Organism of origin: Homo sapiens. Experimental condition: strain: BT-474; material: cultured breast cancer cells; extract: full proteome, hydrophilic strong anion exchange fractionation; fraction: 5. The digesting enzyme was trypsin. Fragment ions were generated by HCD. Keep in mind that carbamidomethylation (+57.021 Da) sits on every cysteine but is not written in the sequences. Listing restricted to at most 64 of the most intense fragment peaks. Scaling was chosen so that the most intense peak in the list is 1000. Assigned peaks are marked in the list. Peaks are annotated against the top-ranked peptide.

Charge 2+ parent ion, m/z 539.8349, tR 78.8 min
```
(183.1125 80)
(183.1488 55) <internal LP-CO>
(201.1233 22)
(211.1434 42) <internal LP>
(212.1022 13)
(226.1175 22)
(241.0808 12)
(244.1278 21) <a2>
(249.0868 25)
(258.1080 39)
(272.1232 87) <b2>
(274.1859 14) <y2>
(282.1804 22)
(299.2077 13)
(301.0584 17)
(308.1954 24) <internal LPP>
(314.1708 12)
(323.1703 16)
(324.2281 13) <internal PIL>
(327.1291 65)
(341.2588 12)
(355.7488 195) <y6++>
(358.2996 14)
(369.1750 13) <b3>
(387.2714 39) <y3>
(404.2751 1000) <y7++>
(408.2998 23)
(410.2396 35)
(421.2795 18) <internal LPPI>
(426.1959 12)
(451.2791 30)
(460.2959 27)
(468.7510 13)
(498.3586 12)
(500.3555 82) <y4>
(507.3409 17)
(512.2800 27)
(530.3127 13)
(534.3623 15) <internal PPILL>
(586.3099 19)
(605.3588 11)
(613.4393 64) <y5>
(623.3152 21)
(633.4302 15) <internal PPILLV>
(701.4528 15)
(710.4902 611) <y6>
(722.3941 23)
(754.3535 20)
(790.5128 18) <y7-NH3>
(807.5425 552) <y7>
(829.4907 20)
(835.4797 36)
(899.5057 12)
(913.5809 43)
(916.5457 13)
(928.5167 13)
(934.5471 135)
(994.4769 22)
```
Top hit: [Carbamyl]-DLPPILLVR - 99%
Elemental formula: C50H87N13O13
Calculated monoisotopic mass: 1077.6546 Da
Mass error: +0.6 ppm
Species: Homo sapiens